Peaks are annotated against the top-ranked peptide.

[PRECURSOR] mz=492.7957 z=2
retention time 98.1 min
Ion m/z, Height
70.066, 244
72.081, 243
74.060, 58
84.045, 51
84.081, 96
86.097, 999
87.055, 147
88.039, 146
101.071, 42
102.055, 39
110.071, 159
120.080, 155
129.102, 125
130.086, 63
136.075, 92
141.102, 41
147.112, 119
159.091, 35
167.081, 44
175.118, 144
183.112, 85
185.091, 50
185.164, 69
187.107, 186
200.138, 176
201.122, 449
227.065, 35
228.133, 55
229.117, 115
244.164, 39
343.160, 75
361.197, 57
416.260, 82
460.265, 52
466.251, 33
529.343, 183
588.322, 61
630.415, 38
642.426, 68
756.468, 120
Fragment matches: y1 (175.118) | y3 (416.260) | y4 (529.343) | y5 (642.426) | y6 (756.468) | b2 (229.117) | b3 (343.160) | a1 (88.039) | a2 (201.122) | internal-LN-CO (200.138) | internal-LN (228.133) | imm Q-NH3 (84.045) | imm L/I (86.097) | imm N (87.055) | imm Q (101.071)
Putative IDs:
- DLNIIQIR - 0.99
Calculated mass: 983.5764 Da | Species: Sparus aurata | Order taken from the database: D1-L2, Q6-I7

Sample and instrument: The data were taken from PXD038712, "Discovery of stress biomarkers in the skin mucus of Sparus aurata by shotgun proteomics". Derived from Sparus aurata. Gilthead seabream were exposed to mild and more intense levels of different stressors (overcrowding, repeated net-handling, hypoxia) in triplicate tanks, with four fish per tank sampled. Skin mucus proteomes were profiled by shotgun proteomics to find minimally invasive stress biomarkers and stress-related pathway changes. The sample: material: skin mucus; treatment: hypoxia. Digested with trypsin. Instrument | Q Exactive.